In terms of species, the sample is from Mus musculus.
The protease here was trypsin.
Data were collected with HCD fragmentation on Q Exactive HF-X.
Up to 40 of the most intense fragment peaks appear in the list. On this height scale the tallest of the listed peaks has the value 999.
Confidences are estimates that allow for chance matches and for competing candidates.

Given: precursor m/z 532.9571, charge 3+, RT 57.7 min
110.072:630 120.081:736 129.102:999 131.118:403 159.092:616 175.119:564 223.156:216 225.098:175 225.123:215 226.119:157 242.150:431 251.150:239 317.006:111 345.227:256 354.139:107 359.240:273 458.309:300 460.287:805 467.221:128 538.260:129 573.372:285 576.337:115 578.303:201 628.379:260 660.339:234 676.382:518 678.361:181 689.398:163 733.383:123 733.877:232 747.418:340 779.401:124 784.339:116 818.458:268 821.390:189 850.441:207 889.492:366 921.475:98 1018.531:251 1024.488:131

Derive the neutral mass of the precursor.
Subtract 1.00728 from the m/z and multiply the result by 3: 1595.849 Da.

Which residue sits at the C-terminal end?
Arginine, R.

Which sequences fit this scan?
- LQISHEAAACITALR, probability 99%

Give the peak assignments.
imm(H) (110.072), y1 (175.119), int. SH (225.098), b2-NH3 (225.123), b2 (242.150), int. SHE (354.139), y3 (359.240), y4 (460.287), y5 (573.372), y11^2+ (578.303), y6 (676.382), y13^2+ (678.361), y14-H2O^2+ (733.383), y14-NH3^2+ (733.877), y7 (747.418), b7 (779.401), y8 (818.458), b8 (850.441), y9 (889.492), b9 (921.475), y10 (1018.531), b10 (1024.488)

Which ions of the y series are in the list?
y1, y3, y4, y5, y6, y7, y8, y9, y10, y11 and y13.

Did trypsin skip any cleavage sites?
No, none.

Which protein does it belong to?
ATP-dependent RNA helicase A (Dhx9, E9QNN1), residues 1093 to 1107.